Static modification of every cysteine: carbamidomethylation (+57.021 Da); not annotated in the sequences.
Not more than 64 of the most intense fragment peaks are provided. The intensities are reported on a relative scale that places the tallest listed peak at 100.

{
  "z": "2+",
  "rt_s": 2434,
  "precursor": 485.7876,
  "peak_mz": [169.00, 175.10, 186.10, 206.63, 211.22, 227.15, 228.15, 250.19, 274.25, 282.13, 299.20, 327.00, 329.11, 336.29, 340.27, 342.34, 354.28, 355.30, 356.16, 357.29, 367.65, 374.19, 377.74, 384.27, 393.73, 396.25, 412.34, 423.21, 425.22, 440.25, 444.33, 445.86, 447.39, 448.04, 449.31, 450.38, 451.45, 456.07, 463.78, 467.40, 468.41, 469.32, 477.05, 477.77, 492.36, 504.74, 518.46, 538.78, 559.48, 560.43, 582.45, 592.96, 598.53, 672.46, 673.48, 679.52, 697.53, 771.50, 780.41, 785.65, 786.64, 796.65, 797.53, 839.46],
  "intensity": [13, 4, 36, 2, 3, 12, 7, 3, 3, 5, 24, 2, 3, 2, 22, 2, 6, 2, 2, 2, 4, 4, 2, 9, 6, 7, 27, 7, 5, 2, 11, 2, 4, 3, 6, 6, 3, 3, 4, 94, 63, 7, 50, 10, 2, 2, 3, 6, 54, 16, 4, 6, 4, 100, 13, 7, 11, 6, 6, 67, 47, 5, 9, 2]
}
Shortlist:
- GQILDAVVR | 99%
Precursor mass error: -0.1 ppm | Matched intensity: 53% | Bond coverage: 7 of 8 | Order not fixed by the main ion series: G1-Q2
Matched peaks: 175.10 is y(1) | 274.25 is y(2) | 444.33 is y(4) | 559.48 is y(5) | 672.46 is y(6) | 785.65 is y(7) | 186.10 is b(2) | 299.20 is b(3) | 412.34 is b(4) | 598.53 is b(6) | 697.53 is b(7) | 796.65 is b(8) | 169.00 is b(2)-NH3 | 282.13 is b(3)-NH3 | 679.52 is b(7)-H2O | 384.27 is y(7)-H2O 2+ or a(4) | 477.05 is p-H2O 2+ | 560.43 is y(5) isotope | 673.48 is y(6) isotope

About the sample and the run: The sample material stems from Canis lupus familiaris. Sample conditions: treatment: GST-galectin 8 pull-down; extract: apical biotinylation and two-step affinity purification. Proteins were digested with trypsin. Setup: LTQ Orbitrap Elite, CID. Fragment tolerance: 0.5 m/z.